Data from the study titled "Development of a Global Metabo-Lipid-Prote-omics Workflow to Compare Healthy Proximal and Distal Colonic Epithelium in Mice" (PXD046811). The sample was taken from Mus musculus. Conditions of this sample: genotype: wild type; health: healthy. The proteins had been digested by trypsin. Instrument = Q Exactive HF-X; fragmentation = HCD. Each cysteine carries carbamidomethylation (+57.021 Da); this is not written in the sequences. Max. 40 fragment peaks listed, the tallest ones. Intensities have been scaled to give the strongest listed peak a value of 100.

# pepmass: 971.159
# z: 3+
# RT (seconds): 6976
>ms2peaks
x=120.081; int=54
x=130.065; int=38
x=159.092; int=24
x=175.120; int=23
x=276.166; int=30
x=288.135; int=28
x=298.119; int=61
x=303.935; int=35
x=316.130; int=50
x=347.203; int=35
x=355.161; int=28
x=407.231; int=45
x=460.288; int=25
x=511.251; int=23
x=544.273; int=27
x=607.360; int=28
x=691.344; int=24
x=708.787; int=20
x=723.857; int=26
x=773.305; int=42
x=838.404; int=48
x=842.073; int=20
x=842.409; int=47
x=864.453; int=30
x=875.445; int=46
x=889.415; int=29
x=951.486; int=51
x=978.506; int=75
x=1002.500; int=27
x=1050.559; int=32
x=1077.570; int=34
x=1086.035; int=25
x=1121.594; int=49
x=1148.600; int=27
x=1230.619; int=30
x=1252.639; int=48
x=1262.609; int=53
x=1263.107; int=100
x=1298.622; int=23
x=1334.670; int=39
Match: RAPSYGAGELLDFSLADAVNQEFLATR (high)
Chemical formula: C129H199N35O42; Calculated mass: 2910.4512 Da; Share of listed intensity explained: 34%; Cleavages seen: 13 of 26; Precursor neutral mass: 2910.455 Da
Fragment matches:
- y1, 175.120
- y2, 276.166
- y3, 347.203
- y4, 460.288
- y5, 607.360
- y7, 864.453
- y8, 978.506
- y9, 1077.570
- y10, 1148.600
- y12, 1334.670
- b9, 889.415
- b10, 1002.500
- b12, 1230.619
- b14-H2O++, 723.857
- imm(F), 120.081